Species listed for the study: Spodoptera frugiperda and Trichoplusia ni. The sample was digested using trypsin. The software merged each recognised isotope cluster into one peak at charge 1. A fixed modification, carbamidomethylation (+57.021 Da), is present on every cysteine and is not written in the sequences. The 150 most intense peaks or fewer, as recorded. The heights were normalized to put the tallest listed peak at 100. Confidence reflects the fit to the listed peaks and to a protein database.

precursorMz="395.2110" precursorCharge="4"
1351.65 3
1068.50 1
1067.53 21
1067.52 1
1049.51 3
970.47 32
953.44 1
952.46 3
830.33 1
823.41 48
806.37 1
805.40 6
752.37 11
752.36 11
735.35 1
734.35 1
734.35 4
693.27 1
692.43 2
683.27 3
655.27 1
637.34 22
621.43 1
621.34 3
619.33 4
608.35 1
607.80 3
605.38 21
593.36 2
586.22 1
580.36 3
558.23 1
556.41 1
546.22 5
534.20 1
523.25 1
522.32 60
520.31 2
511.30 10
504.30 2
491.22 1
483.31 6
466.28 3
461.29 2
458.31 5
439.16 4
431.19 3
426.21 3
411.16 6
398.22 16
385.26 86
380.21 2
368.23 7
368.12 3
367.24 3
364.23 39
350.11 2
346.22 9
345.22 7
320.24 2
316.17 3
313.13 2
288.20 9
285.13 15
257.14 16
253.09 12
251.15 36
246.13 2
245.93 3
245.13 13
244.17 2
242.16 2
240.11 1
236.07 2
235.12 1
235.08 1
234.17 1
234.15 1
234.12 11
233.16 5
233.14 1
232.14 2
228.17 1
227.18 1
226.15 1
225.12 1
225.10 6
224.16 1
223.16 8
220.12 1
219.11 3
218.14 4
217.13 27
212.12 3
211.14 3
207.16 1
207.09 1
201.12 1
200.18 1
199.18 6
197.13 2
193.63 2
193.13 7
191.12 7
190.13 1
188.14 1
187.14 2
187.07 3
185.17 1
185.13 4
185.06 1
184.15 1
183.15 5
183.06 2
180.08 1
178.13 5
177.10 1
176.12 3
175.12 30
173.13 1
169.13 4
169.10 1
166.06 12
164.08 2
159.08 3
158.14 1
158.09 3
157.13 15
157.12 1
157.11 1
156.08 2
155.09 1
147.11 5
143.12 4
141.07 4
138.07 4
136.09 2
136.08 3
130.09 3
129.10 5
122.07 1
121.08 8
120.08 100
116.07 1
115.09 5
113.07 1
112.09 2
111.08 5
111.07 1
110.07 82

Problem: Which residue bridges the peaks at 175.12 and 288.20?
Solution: Observed 113.08, residue mass 113.08, matched to leucine or isoleucine (L/I).

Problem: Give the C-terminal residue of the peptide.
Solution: R (arginine).

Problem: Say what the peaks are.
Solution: 120.08 F immonium, 385.26 y3+, 110.07 H immonium, 522.32 y4+, 823.41 y7+, 364.23 b3+, 251.15 int. LH, 970.47 y8+, 175.12 y1+, 217.13 int. FP-CO, 637.34 y5+, 1067.53 y9+, 257.14 int. HF-CO, 398.22 int. LHF, 285.13 int. HF, 245.13 int. FP, 253.09 int. DH, 752.37 y6+, 511.30 b4+, 288.20 y2+, 346.22 b3-H2O+, 223.16 int. LH-CO, 121.08 F immonium 13C, 191.12 int. FA-CO, 193.13 y3++, 368.23 y3-NH3+, 483.31 a4+, 199.18 a2+, 805.40 y7-H2O+, 225.10 int. DH-CO, 183.15 int. PI-CO, 546.22 int. PFADD, 111.08 H immonium 13C, 619.33 y5-H2O+, 218.14 int. FP-CO 13C, 439.16 int. ADDH, 952.46 y8-H2O+, 1351.65 y11+, 187.07 int. AD, 368.12 int. DDH, 316.17 int. PFA, 580.36 a5+, 176.12 y1+ 13C, 211.14 int. PI, 158.09 y1-NH3+, 219.11 int. FA, 431.19 int. PFAD, 607.80 y10++, 367.24 y3-H2O+, 1049.51 y9-H2O+, 159.08 int. AD-CO, 246.13 int. FP 13C, 112.09 R-NH3 immonium, 193.63 y3++ 13C, 608.35 b5+, 953.44 y8-NH3+, 224.16 int. LH-CO 13C, 227.18 b2+, 220.12 int. FA 13C, 200.18 a2+ 13C, 184.15 int. PI-CO 13C, 734.35 y6-H2O+, 157.11 y1-H2O+

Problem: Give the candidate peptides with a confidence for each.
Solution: {"LLHFPFADDHPIR": "99%"}

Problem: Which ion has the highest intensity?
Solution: m/z 120.08 is identified as F immonium, representing the immonium ion of phenylalanine.

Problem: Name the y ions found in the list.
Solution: y1, y2, y3, y4, y5, y6, y7, y8, y9, y10 and y11.